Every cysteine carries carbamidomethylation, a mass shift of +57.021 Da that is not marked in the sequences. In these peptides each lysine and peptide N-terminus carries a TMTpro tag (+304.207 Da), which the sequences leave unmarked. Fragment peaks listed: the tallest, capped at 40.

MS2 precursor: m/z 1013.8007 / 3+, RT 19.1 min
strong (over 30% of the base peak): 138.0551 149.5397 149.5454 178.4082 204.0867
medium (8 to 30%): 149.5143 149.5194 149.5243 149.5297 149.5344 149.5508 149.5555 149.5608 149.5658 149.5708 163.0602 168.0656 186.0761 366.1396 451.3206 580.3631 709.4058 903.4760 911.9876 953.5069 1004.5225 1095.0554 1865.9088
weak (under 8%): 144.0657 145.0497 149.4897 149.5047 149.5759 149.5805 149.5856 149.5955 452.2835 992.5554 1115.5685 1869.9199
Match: no peptide assigned
Observed mass: 3038.380 Da

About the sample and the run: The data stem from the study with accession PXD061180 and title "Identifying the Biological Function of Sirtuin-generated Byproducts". The sample analysed here came from Homo sapiens. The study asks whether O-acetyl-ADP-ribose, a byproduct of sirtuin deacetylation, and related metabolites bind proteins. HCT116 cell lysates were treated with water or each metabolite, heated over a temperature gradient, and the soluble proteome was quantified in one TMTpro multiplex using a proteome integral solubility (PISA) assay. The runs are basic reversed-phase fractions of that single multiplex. The digest was prepared with trypsin. Spectra from Orbitrap Fusion Lumos, fragmentation method HCD.